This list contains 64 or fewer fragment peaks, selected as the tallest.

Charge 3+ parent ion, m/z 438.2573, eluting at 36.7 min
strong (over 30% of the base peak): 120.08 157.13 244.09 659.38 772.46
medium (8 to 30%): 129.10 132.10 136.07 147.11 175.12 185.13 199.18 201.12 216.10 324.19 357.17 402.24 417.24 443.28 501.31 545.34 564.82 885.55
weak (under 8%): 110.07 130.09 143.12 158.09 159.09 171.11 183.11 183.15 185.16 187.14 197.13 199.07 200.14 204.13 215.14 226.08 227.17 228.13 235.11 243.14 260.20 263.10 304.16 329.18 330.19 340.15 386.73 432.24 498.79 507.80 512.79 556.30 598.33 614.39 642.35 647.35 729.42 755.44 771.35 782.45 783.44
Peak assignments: 175.12: y1 +R, 304.16: y2 +E, 417.24: y3 +L, 545.34: y4 +K, 659.38: y5 +N, 330.19: y5²⁺, 772.46: y6 +I, 386.73: y6²⁺, 885.55: y7 +L, 443.28: y7²⁺, 507.80: y8²⁺ +E, 564.82: y9²⁺ +N, 185.13: b2 +AI, 158.09: y1-NH3, 642.35: y5-NH3, 755.44: y6-NH3, 498.79: y8-H2O²⁺, 556.30: y9-NH3²⁺, 157.13: a2, 199.18: internal LI-CO, 200.14: internal IN-CO, 216.10: internal NE-CO, 226.08: internal NE-H2O, 227.17: internal LI, 228.13: internal IN, 244.09: internal NE, 357.17: internal INE
Leading candidate: AINELINKLER
Reliability: almost certain, 99%
Modifications: none
Theoretical neutral mass: 1311.7510 Da
Mass error: -0.7 ppm
Cleavages seen: 9 of 10
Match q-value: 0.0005
Neutral mass: 1311.750 Da
Order not shown by the fragments: A1-I2

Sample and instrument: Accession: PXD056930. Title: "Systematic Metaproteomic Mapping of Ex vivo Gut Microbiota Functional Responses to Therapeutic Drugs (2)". Sample details: organism: human gut metagenome; material: feces (ex vivo cultured gut microbiota). Peptides were generated by digestion with trypsin. MS instrument: Orbitrap Exploris 480 | fragmentation: HCD.